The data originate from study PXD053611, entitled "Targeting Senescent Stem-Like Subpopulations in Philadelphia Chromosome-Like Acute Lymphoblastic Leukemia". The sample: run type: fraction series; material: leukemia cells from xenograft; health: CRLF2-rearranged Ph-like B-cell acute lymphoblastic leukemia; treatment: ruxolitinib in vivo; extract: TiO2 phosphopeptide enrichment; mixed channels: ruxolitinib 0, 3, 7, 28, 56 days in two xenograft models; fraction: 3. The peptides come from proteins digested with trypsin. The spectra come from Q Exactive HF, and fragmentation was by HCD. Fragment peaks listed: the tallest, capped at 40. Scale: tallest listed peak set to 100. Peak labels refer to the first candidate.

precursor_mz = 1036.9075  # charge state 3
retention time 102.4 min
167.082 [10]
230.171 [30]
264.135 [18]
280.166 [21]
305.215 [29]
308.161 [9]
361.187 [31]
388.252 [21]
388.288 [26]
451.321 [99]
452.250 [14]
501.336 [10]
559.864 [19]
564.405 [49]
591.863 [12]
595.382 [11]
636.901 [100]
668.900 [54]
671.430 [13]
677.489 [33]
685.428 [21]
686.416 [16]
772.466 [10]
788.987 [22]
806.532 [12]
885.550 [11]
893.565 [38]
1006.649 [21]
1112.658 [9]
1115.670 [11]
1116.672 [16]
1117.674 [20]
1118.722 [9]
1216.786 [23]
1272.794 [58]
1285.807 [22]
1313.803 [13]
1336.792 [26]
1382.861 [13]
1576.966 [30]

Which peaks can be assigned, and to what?
- 451.321: y1
- 564.405: y2
- 677.489: y3
- 806.532: y4
- 893.565: y5
- 1006.649: y6
- 1216.786: y8
- 452.250: b1
- 591.863: b5(2+)
- 1285.807: y9-98
- 1382.861: y10-98
- 1576.966: y12-98
- 788.987: y12-98(2+)
- 501.336: b2-64
- 686.416: b4-64
- 1118.722: b5-64
- 1336.792: b7-98
- 668.900: b7-98(2+)
- 305.215: intact tag

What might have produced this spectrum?
[+304.2071]-M[+15.9949]LGQK[+304.2071]AT[+79.9663]PPPS[+79.9663]PLLSELLK[+304.2071]
Probability correct: 0.99

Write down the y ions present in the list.
y1, y2, y3, y4, y5, y6 and y8.

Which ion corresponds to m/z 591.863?
The peak at m/z 591.863 is b5(2+): the first 5 residues (MLGQK), charge 2+.

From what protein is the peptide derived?
Bromodomain-containing protein 8 (Brd8, Q8R3B7), residues 258 to 276.

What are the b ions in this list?
b1 and b5.